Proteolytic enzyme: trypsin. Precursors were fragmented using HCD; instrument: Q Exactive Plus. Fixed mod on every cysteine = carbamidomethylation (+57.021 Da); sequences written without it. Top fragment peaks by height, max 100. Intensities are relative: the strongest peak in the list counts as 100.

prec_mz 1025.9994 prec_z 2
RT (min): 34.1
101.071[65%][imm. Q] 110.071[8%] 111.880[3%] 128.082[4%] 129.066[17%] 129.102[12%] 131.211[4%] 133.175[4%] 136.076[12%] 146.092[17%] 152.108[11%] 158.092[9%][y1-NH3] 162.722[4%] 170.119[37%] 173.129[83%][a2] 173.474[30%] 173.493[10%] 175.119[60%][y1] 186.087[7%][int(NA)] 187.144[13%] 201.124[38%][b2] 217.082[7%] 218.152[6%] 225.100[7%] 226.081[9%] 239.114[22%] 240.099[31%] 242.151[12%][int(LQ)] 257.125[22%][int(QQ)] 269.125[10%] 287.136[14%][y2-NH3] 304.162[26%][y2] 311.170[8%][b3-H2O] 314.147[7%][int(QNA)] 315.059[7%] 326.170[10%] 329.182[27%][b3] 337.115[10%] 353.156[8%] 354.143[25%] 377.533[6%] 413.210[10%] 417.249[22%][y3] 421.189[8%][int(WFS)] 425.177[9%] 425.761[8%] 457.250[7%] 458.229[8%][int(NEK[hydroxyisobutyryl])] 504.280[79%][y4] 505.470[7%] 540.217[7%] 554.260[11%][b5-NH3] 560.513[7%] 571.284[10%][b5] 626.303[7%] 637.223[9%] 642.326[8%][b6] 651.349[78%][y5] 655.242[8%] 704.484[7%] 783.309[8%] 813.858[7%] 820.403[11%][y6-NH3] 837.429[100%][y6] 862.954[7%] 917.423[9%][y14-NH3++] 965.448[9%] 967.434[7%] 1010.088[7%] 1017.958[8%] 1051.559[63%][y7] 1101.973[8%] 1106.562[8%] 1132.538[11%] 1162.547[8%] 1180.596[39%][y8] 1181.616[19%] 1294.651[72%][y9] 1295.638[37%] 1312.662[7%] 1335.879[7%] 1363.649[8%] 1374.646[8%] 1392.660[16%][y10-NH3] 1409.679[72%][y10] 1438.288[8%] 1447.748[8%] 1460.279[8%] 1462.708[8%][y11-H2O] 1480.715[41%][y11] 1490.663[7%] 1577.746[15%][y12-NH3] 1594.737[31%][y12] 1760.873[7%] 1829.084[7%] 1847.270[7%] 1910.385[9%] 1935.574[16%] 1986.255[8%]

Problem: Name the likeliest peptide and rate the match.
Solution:
#1 SLQQNADNEK[hydroxyisobutyryl]WFSLER	90%

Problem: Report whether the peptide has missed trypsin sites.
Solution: None were missed.

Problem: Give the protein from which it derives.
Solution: Receptor-type tyrosine-protein phosphatase N2 (Ptprn2, P80560), residues 127 to 142.